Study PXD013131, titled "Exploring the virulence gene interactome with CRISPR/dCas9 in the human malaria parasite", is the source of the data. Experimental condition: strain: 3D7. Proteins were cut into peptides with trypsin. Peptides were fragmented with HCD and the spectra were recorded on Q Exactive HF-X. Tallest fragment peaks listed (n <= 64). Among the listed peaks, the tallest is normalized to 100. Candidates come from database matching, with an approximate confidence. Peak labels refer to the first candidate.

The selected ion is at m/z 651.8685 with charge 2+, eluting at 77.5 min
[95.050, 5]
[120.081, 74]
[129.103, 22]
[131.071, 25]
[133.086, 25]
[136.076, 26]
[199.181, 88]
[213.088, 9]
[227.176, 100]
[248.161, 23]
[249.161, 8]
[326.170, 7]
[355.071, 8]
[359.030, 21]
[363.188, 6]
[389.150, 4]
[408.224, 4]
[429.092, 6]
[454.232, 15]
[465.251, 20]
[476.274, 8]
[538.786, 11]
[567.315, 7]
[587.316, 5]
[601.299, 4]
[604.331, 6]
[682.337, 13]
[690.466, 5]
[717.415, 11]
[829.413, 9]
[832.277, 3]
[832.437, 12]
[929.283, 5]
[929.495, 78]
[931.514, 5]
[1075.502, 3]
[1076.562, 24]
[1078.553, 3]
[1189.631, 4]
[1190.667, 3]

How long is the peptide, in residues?
Residues: 11.

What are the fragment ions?
248.161 [y2+]; 363.188 [y3+]; 476.274 [y4+]; 604.331 [y5+]; 717.415 [y6+]; 832.437 [y7+]; 929.495 [y8+]; 465.251 [y8++]; 1076.562 [y9+]; 538.786 [y9++]; 227.176 [b2+]; 129.103 [y1-H2O+]; 199.181 [a2+]; 213.088 [int(PD)]; 326.170 [int(PDI)]; 454.232 [int(PDIQ)]; 567.315 [int(PDIQI)]; 682.337 [int(PDIQID)]; 120.081 [immonium F]

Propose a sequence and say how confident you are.
ILFPDIQIDTK
Estimated confidence: 0.99
Next best: none close

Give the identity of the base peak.
m/z 227.176 is b2+: the first 2 residues (IL), charge 1+.